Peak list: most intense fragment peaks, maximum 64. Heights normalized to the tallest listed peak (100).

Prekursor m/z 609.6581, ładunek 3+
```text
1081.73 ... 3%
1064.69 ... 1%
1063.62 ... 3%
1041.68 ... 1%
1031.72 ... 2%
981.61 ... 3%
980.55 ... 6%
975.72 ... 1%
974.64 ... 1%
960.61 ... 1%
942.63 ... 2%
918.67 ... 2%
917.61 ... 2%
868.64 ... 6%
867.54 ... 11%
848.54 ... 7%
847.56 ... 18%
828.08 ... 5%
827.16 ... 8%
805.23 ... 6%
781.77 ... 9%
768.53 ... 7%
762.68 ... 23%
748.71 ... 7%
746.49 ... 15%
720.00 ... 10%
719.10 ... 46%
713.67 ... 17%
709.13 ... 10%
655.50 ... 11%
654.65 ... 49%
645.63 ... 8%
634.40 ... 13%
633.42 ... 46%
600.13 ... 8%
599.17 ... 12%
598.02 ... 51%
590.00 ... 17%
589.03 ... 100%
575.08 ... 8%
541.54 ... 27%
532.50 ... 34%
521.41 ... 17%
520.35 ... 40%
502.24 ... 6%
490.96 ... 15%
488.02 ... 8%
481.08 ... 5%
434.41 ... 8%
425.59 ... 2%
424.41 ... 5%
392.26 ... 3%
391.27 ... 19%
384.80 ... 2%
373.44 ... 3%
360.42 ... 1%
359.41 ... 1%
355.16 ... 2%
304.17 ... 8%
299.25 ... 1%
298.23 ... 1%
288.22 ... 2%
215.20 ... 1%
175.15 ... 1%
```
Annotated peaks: y(2) +ER at 304.17, y(3) +S at 391.27, y(4) +E at 520.35, y(5) +L at 633.42, y(6) +L at 746.49, y(7) +T at 847.56, y(7)^2+ at 424.41, y(8) +L at 960.61, y(8)^2+ at 481.08, b(7) at 768.53, b(8) +V at 867.54, b(8)^2+ at 434.41, b(9) +L at 980.55, b(9)^2+ at 490.96, b(10) +T at 1081.73, b(10)^2+ at 541.54, b(11)^2+ +L at 598.02, b(12)^2+ +L at 654.65, b(13)^2+ +E at 719.10, b(14)^2+ +S at 762.68, b(15)^2+ +E at 827.16, y(4)-H2O at 502.24, y(8)-H2O at 942.63, b(10)-H2O at 1063.62, b(10)-H2O^2+ at 532.50, b(11)-H2O^2+ at 589.03, b(12)-H2O^2+ at 645.63, y(3) M+1 at 392.26, y(4) M+1 at 521.41, y(5) M+1 at 634.40, y(7) M+1 at 848.54, b(8) M+1 at 868.64, b(9) M+1 at 981.61, b(10)-H2O M+1 at 1064.69
Putative peptide: [+57.0215]-GPVREGDVLTLLESER (prob. 0.50); else GPVRE[+57.0215]GDVLTLLESER (prob. 0.15); else GPVREGD[+57.0215]VLTLLESER (prob. 0.10); else another sequence or form (prob. 0.25)
Measured neutral mass: 1825.952 Da

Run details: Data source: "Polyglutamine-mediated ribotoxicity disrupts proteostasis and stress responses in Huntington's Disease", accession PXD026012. The study covers Homo sapiens and Mus musculus. Polysome or detergent-resistant aggregate proteins precipitated with methanol-chloroform, reduced, alkylated and trypsin digested in urea. Peptides were separated by nanoLC on a C18 EASY-Spray column and analysed by data-dependent MS/MS on a Q Exactive Plus or Orbitrap Elite. Recorded for this sample: method: CID, ion trap MS/MS peak list (MaxQuant). Cleaved with trypsin. MS2 resolution: low (0.5 m/z tolerance).